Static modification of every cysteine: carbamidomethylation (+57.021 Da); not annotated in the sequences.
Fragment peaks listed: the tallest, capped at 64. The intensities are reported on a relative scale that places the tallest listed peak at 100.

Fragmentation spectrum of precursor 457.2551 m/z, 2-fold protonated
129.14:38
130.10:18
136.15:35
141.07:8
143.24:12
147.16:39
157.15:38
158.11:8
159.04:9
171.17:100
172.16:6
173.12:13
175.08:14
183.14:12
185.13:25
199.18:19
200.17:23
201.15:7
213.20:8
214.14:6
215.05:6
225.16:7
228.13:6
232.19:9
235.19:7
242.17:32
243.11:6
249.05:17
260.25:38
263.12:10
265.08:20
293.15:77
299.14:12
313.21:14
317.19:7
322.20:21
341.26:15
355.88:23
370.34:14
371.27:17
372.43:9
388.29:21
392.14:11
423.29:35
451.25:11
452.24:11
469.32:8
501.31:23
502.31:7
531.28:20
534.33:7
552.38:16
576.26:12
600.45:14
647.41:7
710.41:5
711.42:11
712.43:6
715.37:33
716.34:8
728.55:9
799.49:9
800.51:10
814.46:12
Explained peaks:
- y1, 147.16
- y2, 260.25
- y3, 423.29
- y4, 552.38
- y5, 715.37
- y6, 814.46
- b2, 199.18
- y1-H2O, 129.14
- y2-H2O, 242.17
- y4-H2O, 534.33
- a2, 171.17
- immonium Y, 136.15
- y5 13C, 716.34
Interpretation: VVYEYLK - 0.99
Modified residues: none
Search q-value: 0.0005
Taxon: Mycolicibacterium smegmatis
Stretches of unproven order: none

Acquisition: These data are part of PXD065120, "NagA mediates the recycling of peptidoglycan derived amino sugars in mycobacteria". The origin of the sample is Mycolicibacterium smegmatis. Conditions of this sample: material: whole cells; medium: Middlebrook 7H9; time: mid-exponential phase (OD600 0.8); genotype: wild type. The digestion used trypsin. Instrument | Orbitrap Fusion. Fragment m/z values are accurate only to about 0.5.